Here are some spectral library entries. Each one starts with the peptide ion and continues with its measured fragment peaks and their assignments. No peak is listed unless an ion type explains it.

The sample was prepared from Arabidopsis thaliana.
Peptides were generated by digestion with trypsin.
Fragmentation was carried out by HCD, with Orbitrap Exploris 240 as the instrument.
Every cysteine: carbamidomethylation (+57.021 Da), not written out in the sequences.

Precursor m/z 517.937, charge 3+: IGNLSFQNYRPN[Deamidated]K
120.081=22.5 imm(F)
129.103=30.8 y1-H2O
130.087=9.2 y1-NH3
136.076=41.6 imm(Y)
143.118=100.0 a2
147.113=14.1 y1
171.113=18.8 b2
172.072=11.2 int. GN
173.129=15.2 int. LS-CO
183.113=8.6 int. LS-H2O
200.140=9.7 int. NL-CO
201.124=28.0 int. LS
213.089=3.7 int. PN[Deamidated]
228.135=6.5 int. NL
285.157=9.1 b3
359.193=4.3 y3
515.296=3.6 y4
577.785=7.2 y9(2+)
678.367=4.4 y5
719.860=7.6 y12(2+)
903.439=4.0 y7-NH3
920.463=10.1 y7
1067.521=7.0 y8
1154.568=8.5 y9
Estimated probability: 98%